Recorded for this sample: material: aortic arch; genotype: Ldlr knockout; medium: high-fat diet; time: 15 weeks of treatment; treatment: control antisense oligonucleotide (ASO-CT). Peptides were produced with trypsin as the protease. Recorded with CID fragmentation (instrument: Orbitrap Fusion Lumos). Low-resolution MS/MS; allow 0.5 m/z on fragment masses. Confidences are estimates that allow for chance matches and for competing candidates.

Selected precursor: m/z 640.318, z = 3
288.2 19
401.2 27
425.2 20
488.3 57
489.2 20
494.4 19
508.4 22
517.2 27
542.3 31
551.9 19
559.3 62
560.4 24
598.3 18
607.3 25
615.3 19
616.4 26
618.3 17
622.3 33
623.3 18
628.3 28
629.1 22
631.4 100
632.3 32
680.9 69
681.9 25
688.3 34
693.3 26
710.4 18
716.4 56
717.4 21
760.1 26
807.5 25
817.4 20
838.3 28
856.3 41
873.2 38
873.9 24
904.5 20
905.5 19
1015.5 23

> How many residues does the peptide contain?
18 residues in total.

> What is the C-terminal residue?
Arginine, written R.

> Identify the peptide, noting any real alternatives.
GVAGHIMEGYSEEASLLR
Chance of being right: 99%
Alternative assignments: none

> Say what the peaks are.
288.2 -> y2, 401.2 -> y3, 488.3 -> y4, 489.2 -> y4 isotope, 508.4 -> b10^2, 517.2 -> b6-H2O, 542.3 -> y5-NH3, 551.9 -> b11^2, 559.3 -> y5, 560.4 -> y5 isotope, 607.3 -> b12-H2O^2, 616.4 -> b12^2, 618.3 -> y11-H2O^2, 680.9 -> b13^2, 688.3 -> y6, 693.3 -> y12^2, 716.4 -> b14^2, 760.1 -> b15^2, 807.5 -> b16-H2O^2, 817.4 -> y7, 873.2 -> b17^2, 904.5 -> y8, 1015.5 -> b10

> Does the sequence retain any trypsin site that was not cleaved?
There are none.

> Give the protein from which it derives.
Synaptopodin (Synpo, Q8CC35), residues 234 to 251.

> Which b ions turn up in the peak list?
b10, b11, b12, b13, b14, b15 and b17.